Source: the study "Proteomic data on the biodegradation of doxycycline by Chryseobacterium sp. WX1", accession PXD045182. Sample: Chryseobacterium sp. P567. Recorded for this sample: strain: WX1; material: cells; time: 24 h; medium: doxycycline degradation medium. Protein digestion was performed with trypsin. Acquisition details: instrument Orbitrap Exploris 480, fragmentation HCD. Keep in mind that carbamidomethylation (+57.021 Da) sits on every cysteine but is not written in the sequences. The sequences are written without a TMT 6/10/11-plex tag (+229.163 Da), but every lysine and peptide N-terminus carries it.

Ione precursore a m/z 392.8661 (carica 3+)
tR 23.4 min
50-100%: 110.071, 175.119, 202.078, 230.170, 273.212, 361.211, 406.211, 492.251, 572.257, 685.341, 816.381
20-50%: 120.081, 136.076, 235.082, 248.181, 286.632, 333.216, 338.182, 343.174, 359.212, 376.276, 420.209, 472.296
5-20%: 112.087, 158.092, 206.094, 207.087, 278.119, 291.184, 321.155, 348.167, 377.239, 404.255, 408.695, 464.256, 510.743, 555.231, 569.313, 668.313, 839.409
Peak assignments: 175.119 y1+ +R, 338.182 y2+ +Y, 572.257 y4+ +D(-18.01)H, 286.632 y4++, 685.341 y5+ +L, 343.174 y5++, 816.381 y6+ +M, 408.695 y6++, 361.211 b1+ +M, 492.251 b2+ +M, 839.409 b5+ +LD(-18.01)H, 420.209 b5++, 158.092 y1-NH3+, 321.155 y2-NH3+, 555.231 y4-NH3+, 278.119 y4-NH3++, 668.313 y5-NH3+, 333.216 a1+, 464.256 a2+, 207.087 int. D(-18.01)H-CO, 235.082 int. D(-18.01)H, 348.167 int. LD(-18.01)H, 110.071 H immonium, 112.087 R-NH3 immonium, 136.076 Y immonium, 230.170 cleaved tag
Call: MMLD(-18.01)HYR
Certainty: good
Precursor mass error: -1.5 ppm
Explained intensity: 72%
Bond coverage: 5 of 6
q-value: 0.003
Neutral mass: 1175.576 Da